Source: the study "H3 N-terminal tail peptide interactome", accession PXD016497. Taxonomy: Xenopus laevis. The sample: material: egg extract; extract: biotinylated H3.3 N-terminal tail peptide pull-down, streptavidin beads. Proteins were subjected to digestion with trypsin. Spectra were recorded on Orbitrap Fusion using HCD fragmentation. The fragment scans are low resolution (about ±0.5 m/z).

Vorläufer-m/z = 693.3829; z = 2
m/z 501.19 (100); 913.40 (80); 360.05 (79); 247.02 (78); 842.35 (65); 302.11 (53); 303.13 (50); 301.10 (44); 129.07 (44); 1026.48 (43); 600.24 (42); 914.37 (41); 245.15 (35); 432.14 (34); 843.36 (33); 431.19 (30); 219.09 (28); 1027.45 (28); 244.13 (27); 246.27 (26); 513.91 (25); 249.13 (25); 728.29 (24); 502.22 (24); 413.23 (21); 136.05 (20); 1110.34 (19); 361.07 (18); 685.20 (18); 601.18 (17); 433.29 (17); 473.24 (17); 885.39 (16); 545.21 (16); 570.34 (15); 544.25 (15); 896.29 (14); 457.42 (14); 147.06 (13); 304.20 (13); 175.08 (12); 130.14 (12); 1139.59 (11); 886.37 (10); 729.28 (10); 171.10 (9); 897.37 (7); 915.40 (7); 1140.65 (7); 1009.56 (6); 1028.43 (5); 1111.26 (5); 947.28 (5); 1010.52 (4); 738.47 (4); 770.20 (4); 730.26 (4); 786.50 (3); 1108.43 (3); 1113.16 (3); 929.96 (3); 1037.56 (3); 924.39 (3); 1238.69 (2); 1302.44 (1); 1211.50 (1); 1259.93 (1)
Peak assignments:
175.08: y1+ +R
501.19: y5+
600.24: y6+ +V
301.10: y6++
728.29: y7+ +K
842.35: y8+ +N
913.40: y9+ +A
457.42: y9++
1026.48: y10+ +L
513.91: y10++
1139.59: y11+ +L
570.34: y11++
247.02: b2+ +DM
360.05: b3+ +L
473.24: b4+ +L
544.25: b5+ +A
786.50: b7+ +NK
885.39: b8+ +V
1211.50: b12+
896.29: y9-NH3+
1009.56: y10-NH3+
219.09: a2+
361.07: b3+ 13C
502.22: y5+ 13C
601.18: y6+ 13C
729.28: y7+ 13C
843.36: y8+ 13C
886.37: b8+ 13C
897.37: y9-NH3+ 13C
914.37: y9+ 13C
1010.52: y10-NH3+ 13C
1027.45: y10+ 13C
Assignment: DMLLANKVPASAR (99%)
Precursor error: +1.1 ppm | Matched intensity: 63% | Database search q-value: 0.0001 | Measured neutral mass: 1384.751 Da | Order not shown by the fragments: D1-M2, P9-A12